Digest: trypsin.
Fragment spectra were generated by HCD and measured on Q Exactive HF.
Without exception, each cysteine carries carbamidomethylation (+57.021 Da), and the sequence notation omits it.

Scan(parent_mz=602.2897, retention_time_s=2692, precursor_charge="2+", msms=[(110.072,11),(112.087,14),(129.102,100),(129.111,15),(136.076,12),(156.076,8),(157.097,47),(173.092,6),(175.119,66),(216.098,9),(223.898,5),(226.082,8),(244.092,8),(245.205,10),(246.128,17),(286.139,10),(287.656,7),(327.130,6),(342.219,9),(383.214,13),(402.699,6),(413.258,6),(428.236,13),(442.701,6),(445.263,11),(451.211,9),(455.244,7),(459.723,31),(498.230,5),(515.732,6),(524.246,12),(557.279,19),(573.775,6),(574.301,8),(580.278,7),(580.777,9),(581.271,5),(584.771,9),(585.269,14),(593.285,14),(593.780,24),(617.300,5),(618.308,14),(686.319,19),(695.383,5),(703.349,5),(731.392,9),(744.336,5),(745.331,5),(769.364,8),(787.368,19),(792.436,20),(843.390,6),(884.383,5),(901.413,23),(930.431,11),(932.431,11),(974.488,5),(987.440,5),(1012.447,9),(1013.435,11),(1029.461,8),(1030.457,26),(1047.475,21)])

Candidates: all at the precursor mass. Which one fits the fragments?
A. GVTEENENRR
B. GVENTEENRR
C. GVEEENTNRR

Choice B, GVENTEENRR. Matching b and y ions: 8 for A, 12 for B and 9 for C.

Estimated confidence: high
Fragment ions: y1 +R = 175.119, y3 +NR = 445.263, y4 +E = 574.301, y5 +E = 703.349, y6^2 +T = 402.699, y7^2 +N = 459.723, y8 +E = 1047.475, y8^2 = 524.246, y9^2 +V = 573.775, b2 +GV = 157.097, b3 +E = 286.139, b9 = 1029.461, y3-NH3 = 428.236, y4-NH3 = 557.279, y5-NH3 = 686.319, y6-NH3 = 787.368, y7-NH3 = 901.413, y7-NH3^2 = 451.211, y8-NH3 = 1030.457, y8-NH3^2 = 515.732, a2 = 129.102, precursor-H2O^2 = 593.285, precursor-NH3^2 = 593.780, int NT = 216.098, int EN-H2O = 226.082, int EN = 244.092, R-NH3 immonium = 112.087